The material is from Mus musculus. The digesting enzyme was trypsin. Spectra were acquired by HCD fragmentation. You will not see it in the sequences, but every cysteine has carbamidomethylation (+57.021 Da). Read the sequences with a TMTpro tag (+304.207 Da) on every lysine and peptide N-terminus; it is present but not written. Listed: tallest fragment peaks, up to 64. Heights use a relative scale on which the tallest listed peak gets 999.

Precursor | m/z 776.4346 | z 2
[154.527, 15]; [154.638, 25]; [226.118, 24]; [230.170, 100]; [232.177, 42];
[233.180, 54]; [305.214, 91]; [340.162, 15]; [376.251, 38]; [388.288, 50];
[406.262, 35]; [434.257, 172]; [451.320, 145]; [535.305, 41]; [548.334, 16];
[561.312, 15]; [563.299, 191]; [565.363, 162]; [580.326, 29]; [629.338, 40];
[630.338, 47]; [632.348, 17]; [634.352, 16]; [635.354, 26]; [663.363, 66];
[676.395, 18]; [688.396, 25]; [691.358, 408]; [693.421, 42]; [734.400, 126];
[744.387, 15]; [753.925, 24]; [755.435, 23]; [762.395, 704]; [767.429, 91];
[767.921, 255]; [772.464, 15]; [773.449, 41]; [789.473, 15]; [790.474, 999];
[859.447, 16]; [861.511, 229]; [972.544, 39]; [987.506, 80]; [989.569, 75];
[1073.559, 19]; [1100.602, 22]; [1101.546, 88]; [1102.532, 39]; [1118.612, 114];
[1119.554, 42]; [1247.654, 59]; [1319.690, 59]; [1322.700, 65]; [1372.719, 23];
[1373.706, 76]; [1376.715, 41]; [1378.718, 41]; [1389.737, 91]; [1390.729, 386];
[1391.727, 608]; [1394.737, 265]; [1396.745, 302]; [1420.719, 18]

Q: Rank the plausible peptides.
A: EEQAPQNK
Certainty: 99%

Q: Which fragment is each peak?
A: 226.12 [internal PQ], 305.21 [intact tag], 340.16 [internal PQN], 406.26 [a1], 434.26 [b1], 451.32 [y1], 535.31 [a2], 548.33 [y2-NH3], 563.30 [b2], 565.36 [y2], 663.36 [a3], 676.40 [y3-NH3], 691.36 [b3], 693.42 [y3], 734.40 [a4], 744.39 [b4-H2O], 762.40 [b4], 767.43 [precursor-H2O++], 767.92 [precursor-NH3++], 772.46 [y4-H2O], 773.45 [y4-NH3], 790.47 [y4], 859.45 [b5], 861.51 [y5], 972.54 [y6-NH3], 987.51 [b6], 989.57 [y6], 1073.56 [a7], 1100.60 [y7-H2O], 1101.55 [b7], 1118.61 [y7]

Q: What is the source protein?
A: L-lactate dehydrogenase A chain (Ldha, P06151), residues 15 to 22.

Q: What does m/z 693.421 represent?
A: m/z 693.421 is identified as y3, representing the last 3 residues (QNK), charge 1+.